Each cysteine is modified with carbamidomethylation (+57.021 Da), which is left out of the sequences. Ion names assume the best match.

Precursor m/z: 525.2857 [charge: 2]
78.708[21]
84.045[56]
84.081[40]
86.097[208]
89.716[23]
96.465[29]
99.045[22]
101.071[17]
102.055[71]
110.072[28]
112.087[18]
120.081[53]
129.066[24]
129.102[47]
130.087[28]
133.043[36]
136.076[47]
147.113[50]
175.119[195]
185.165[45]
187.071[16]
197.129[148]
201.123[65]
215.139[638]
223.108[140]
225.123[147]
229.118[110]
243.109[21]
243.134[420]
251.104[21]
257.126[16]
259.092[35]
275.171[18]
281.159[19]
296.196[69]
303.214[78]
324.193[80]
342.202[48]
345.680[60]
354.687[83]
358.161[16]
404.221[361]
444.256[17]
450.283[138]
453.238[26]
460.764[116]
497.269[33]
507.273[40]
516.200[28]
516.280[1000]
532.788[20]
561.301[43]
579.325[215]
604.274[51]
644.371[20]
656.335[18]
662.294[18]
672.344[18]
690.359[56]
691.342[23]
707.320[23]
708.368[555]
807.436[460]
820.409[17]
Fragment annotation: y1 +R at 175.12; y2 +K at 303.21; y3 +F at 450.28; y4 +E at 579.33; y5 +E at 708.37; y5++ at 354.69; y6 +V at 807.44; y6++ at 404.22; y7++ +L at 460.76; b2 +EL at 243.13; b3 +V at 342.20; y4-H2O++ at 281.16; y5-H2O at 690.36; y5-NH3 at 691.34; y5-H2O++ at 345.68; b2-H2O at 225.12; b3-H2O at 324.19; b4-H2O at 453.24; a1 at 102.06; a2 at 215.14; precursor-H2O++ at 516.28; internal VE-CO at 201.12; internal VE at 229.12; internal EE at 259.09; internal VEE at 358.16; imm(E-H2O) at 84.05; imm(K-NH3) at 84.08; imm(L/I) at 86.10; imm(R-NH3) at 112.09; imm(F) at 120.08
Ranked matches: {"ELVEEFKR": "99%"}
Modifications: none
Chemical formula: C47H76N12O15
Calculated monoisotopic mass: 1048.5553 Da
Explained intensity: 82%
Measured neutral mass: 1048.557 Da
Order not shown by the fragments: none

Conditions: The study's record names Caenorhabditis briggsae and Pristionchus pacificus. Recorded for this sample: material: whole animals (gravid adults); genotype: wild type; treatment: IgG control (rabbit IgG); time: adult; extract: immunoprecipitation. The digestion used trypsin. Mass spectrometer: Q Exactive Plus. Fragmentation method: HCD.